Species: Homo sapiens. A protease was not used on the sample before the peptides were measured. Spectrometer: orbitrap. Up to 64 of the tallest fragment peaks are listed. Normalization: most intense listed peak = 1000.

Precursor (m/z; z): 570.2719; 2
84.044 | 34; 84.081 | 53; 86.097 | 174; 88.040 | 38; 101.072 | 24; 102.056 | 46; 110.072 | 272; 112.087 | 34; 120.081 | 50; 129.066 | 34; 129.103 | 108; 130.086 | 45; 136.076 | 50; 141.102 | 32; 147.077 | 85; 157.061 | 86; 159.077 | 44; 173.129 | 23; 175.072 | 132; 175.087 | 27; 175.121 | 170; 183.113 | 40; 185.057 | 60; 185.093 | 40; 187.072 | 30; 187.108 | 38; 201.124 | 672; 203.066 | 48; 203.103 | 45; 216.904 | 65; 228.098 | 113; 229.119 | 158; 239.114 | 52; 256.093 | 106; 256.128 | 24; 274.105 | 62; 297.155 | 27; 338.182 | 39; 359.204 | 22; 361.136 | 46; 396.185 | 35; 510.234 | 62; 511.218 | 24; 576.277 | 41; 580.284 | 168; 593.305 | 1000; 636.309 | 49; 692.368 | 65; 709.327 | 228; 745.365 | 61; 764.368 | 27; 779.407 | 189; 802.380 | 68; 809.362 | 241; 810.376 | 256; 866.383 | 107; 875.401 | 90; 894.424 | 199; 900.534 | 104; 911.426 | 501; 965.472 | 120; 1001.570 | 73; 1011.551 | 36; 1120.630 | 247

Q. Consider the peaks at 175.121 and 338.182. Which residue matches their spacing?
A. Difference 163.061, in line with tyrosine (Y) (residue mass 163.063).

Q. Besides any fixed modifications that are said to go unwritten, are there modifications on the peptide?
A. No, there is none to report.

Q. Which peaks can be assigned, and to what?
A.
201.124 a2
911.426 y7
810.376 y6
709.327 y5
86.097 Imm-L/I
175.121 y1
580.284 y4
229.119 b2
136.076 Imm-Y
102.056 Imm-E
338.182 y2
88.040 a1
112.087 Imm-R-NH3
84.044 Imm-E-H2O
101.072 Imm-Q

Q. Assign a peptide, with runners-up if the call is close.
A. DITTENQYR, probability 99%

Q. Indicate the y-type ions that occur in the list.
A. y1, y2, y4, y5, y6 and y7.